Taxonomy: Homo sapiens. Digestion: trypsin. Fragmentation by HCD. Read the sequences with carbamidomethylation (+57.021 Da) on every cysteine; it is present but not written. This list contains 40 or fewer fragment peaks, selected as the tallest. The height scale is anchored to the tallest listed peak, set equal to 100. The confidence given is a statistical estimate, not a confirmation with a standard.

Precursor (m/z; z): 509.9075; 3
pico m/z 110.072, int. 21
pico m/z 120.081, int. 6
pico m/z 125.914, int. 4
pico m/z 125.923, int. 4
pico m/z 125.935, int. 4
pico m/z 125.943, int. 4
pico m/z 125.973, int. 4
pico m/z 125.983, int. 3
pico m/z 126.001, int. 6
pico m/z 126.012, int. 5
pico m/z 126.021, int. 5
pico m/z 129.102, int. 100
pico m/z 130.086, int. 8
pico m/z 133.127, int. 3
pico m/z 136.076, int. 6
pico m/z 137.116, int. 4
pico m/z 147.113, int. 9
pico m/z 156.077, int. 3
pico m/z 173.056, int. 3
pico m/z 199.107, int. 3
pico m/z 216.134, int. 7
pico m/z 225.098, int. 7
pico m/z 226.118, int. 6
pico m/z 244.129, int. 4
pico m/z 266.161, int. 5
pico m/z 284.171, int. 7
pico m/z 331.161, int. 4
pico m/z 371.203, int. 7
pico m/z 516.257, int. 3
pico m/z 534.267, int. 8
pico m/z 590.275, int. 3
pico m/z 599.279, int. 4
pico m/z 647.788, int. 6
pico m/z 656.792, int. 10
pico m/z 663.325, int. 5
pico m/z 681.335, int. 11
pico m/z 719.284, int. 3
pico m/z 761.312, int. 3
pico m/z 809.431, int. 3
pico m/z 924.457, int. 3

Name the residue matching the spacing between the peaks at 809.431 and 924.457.
Observed 115.026, residue mass 115.027, matched to aspartate (D).

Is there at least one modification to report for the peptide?
No, none.

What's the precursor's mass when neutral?
A neutral mass of 1526.701 Da follows from (m/z − 1.00728) × 3.

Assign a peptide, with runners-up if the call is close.
1. SKDGSEDKFYSHK - confident, 99%

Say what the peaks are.
129.102 [y1-H2O] | 110.072 [imm. H] | 681.335 [y5] | 656.792 [y11^2+] | 147.113 [y1] | 130.086 [y1-NH3] | 534.267 [y4] | 216.134 [b2] | 225.098 [SH internal] | 371.203 [y3] | 284.171 [y2] | 136.076 [imm. Y] | 120.081 [imm. F] | 647.788 [y11-H2O^2+] | 266.161 [y2-H2O] | 663.325 [y5-H2O] | 599.279 [y10^2+] | 244.129 [KD internal] | 331.161 [b3] | 199.107 [b2-NH3] | 590.275 [y10-H2O^2+] | 924.457 [y7] | 809.431 [y6] | 516.257 [y4-H2O] | 173.056 [DG internal] | 719.284 [b7]